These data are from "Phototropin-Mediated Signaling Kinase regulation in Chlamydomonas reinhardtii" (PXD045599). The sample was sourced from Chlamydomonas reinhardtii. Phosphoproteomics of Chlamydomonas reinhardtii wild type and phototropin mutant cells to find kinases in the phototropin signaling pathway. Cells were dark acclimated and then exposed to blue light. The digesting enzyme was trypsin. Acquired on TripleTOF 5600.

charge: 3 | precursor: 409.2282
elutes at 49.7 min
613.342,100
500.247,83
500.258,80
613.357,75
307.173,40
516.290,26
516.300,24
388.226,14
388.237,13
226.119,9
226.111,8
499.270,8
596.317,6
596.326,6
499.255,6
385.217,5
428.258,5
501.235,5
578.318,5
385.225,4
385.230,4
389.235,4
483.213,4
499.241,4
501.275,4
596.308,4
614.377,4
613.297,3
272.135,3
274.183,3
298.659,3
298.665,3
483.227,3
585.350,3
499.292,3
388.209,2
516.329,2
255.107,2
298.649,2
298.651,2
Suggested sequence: not identified